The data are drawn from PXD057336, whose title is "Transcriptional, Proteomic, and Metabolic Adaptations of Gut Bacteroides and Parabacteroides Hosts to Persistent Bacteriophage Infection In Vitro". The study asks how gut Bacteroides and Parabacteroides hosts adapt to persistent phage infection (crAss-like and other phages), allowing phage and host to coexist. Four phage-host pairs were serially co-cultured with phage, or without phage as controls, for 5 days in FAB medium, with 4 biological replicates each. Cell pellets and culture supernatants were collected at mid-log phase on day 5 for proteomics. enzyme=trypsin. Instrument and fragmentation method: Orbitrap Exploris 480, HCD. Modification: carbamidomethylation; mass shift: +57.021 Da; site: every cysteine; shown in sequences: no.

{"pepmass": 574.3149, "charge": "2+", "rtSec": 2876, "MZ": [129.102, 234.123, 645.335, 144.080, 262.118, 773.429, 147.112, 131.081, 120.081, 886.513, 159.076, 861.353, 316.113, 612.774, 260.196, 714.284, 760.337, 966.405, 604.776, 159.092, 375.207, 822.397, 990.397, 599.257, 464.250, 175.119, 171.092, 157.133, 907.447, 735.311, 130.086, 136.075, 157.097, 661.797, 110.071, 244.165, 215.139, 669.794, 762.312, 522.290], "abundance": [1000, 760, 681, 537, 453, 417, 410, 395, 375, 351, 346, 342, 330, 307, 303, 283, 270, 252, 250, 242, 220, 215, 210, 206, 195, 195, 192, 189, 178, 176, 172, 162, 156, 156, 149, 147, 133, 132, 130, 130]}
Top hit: NFIKPNTWK
P(correct): 0.99
Matched intensity: 41%
Bond coverage: 4 of 8
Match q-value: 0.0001
Measured neutral mass: 1146.615 Da
Stretches of unproven order: N1-F2, P5-W8
Identified fragments:
y1: 147.112
y5: 645.335
y6: 773.429
y7: 886.513
b2: 262.118
y1-H2O: 129.102
y1-NH3: 130.086
a2: 234.123
imm(F): 120.081
imm(W): 159.092
Likely interfering peptide: SAEFDYCTR (2+, m/z 574.74): b2 159.076, y1 175.119, y4 599.257, y5 714.284, y6 861.353, y7 990.397